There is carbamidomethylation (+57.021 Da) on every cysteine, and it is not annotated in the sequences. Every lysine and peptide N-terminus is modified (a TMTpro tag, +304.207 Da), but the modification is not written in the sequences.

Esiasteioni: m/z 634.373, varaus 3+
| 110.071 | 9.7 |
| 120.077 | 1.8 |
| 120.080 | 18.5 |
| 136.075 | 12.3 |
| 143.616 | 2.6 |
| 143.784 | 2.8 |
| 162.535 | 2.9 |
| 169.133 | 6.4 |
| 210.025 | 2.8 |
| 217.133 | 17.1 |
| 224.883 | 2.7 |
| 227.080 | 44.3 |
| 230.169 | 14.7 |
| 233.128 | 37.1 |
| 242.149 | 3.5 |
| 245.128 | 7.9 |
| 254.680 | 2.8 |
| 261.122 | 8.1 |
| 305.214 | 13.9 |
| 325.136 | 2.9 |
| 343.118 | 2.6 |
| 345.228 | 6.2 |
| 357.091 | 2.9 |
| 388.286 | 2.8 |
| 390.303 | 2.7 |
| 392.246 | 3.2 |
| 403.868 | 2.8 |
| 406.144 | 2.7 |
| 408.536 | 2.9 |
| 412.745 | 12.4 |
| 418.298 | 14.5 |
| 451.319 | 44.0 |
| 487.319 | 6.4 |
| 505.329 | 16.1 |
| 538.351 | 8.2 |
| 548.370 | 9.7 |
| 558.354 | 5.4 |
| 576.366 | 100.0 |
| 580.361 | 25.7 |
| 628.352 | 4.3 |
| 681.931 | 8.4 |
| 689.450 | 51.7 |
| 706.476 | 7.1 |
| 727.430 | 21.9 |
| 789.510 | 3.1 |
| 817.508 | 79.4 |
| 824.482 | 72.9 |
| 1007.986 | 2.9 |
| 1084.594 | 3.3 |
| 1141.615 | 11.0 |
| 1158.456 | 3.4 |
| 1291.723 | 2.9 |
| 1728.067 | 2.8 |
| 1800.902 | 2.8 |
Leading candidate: LSALQPYPFEK, probability 99%
PTMs: only the fixed ones | Formula: C78[13C]14H143N15[15N]4O23 | Bond coverage: 9 of 10 | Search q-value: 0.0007 | Residues the ladder does not order: P6-Y7
Marked peaks: b3 576.37, b5 817.51, y4 824.48, b4 689.45, y1 451.32, int(PY-CO) 233.13, y2 580.36, y3 727.43, F immonium 120.08, int(PF-CO) 217.13, b2 505.33, b1 418.30, tag ion 305.21, y4^2 412.75, Y immonium 136.08, a3 548.37, int(PY) 261.12, int(PF) 245.13, b2-H2O 487.32, b3-H2O 558.35, int(LQ) 242.15, y6 1084.59, a5 789.51, a1 390.30

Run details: Enzymatic digestion was performed using trypsin. MS/MS acquired on Orbitrap Exploris 480. Fragments with a clear isotope pattern were recalculated as singly charged ions.